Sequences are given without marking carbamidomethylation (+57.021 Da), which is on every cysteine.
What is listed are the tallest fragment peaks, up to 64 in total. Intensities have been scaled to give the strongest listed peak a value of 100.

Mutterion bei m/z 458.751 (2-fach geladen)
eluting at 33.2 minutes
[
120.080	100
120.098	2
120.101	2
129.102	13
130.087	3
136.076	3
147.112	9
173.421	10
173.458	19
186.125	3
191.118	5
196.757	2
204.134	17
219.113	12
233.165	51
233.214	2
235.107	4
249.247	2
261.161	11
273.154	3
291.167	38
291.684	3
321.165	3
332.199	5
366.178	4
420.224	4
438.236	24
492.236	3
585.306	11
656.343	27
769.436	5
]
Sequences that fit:
  FLAFFSGK	99%
Matched intensity: 85% | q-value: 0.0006 | Neutral mass: 915.487 Da | Order not shown by the fragments: F1-L2
Interpreted peaks: 120.080 -> imm F | 233.165 -> a2 | 291.167 -> y3 | 656.343 -> y6 | 438.236 -> y4 | 204.134 -> y2 | 129.102 -> y1-H2O | 219.113 -> AF internal | 261.161 -> b2 | 585.306 -> y5 | 147.112 -> y1 | 191.118 -> AF-CO internal | 332.199 -> b3 | 420.224 -> y4-H2O | 235.107 -> FS internal | 130.087 -> y1-NH3 | 186.125 -> y2-H2O | 273.154 -> y3-H2O

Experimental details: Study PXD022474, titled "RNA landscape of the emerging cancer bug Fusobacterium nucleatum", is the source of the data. Sample organism: Fusobacterium nucleatum subsp. nucleatum ATCC 23726. Proteins alkylated, acetone precipitated and trypsin digested; peptides desalted and analysed by nano LC-MS/MS on an Orbitrap Fusion with PicoView ion source. Recorded for this sample: strain: ATCC 23726. The proteins were cleaved with trypsin. For these measurements the instrument was Orbitrap Fusion and fragmentation was done by HCD.